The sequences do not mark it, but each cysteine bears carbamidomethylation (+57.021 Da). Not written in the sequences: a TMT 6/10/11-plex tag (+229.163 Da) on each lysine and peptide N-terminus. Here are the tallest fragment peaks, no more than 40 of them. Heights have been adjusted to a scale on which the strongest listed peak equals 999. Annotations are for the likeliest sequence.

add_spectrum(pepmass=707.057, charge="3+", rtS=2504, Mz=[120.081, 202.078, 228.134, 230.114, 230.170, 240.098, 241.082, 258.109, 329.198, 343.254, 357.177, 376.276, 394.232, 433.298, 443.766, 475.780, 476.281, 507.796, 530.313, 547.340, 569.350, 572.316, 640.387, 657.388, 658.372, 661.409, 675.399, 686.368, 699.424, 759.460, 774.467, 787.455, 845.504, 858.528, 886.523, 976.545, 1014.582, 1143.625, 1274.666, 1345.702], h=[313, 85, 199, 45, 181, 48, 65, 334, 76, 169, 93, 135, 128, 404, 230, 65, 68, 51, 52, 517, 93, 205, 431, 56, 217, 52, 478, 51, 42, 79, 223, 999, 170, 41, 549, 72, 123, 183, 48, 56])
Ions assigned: y1 376.276; y2 433.298; y3 547.340; y4 675.399; y5 774.467; y6 845.504; y7 976.545; b1 343.254; b3 569.350; b4 640.387; b5 787.455; b6 886.523; b7 1014.582; b8 1143.625; b9 1274.666; b10 1345.702; y3-NH3 530.313; y4-H2O 657.388; y4-NH3 658.372; a5 759.460; a6 858.528; internal VQ 228.134; internal QE-CO 230.114; internal QE-H2O 240.098; internal QE 258.109; internal VQE 357.177; immonium F 120.081; whole tag 230.170
Proposed sequence: LPEAFVQEMAVQNGK (0.99)
PTMs: only the fixed ones | Formula: C89[13C]8H157N21[15N]2O27S | Theoretical neutral mass: 2118.1549 Da | Share of listed intensity explained: 85% | Bond coverage: 13 of 14

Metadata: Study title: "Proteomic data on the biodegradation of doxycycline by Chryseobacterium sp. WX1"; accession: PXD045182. The sample was taken from Chryseobacterium sp. P567. Sample details: strain: WX1; material: cells; time: 24 h; medium: doxycycline degradation medium. Protease used: trypsin. These are HCD spectra acquired on Orbitrap Exploris 480.